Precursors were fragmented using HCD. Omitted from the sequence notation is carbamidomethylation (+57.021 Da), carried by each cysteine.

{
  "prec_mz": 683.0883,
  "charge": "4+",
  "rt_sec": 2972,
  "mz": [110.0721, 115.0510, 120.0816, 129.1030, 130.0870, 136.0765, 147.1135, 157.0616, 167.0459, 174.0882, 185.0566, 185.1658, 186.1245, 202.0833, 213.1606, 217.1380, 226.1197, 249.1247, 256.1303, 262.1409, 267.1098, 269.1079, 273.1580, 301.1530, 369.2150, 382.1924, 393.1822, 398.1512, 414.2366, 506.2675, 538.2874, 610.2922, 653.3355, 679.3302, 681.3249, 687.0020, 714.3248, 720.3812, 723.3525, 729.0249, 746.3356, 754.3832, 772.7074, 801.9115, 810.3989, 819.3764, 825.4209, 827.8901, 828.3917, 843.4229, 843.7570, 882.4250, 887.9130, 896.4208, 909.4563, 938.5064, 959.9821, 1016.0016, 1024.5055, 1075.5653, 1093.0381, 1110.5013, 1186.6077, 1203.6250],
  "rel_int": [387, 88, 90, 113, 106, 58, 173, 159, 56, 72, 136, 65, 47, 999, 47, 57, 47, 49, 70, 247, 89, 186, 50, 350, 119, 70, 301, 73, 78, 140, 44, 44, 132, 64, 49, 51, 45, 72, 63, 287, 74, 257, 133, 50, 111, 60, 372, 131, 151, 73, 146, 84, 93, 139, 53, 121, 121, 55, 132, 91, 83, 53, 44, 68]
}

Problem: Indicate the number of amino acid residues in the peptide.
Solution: Peptide length = 23 residues.

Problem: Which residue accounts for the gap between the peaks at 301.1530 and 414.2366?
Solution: The interval measures 113.0836 and matches leucine or isoleucine (L/I), residue mass 113.0841.

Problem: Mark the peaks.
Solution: b2 = 202.08 | imm. H = 110.07 | y7 = 825.42 | b3 = 301.15 | y3 = 393.18 | y18^3 = 729.02 | y6 = 754.38 | y2 = 262.14 | internal MH = 269.11 | y1 = 147.11 | b14^2 13C = 828.39 | y21^3 13C = 843.76 | y4 = 506.27 | b15^2 = 896.42 | b2-NH3 = 185.06 | y19^3 = 772.71 | y5 = 653.34 | y17^2 = 1024.51 | b14^2 = 827.89 | y16^2 = 959.98 | y8 = 938.51 | y1-H2O = 129.10 | y20^3 = 810.40 | y1-NH3 = 130.09 | b15-NH3^2 = 887.91 | y9 = 1075.57 | imm. F = 120.08 | internal HE = 267.11 | y18^2 = 1093.04 | b4 = 414.24 | y21^3 = 843.42 | internal MHE = 398.15 | a2 = 174.09 | y12^2 = 720.38 | internal IMH = 382.19 | y10 = 1203.63 | internal VI-CO = 185.17 | b14-NH3^2 = 819.38 | imm. Y = 136.08 | y15^2 = 909.46 | b10-NH3 = 1110.50 | y13^2 = 801.91 | a3 = 273.16 | internal TF = 249.12 | internal VI = 213.16 | b12^2 = 714.32 | y9^2 = 538.29 | y10-NH3 = 1186.61

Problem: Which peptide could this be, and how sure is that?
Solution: SNVIMHETSQYHVQHLATFIMDK
Probability: 99%

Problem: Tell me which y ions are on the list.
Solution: y1, y2, y3, y4, y5, y6, y7, y8, y9, y10, y12, y13, y15, y16, y17, y18, y19, y20 and y21.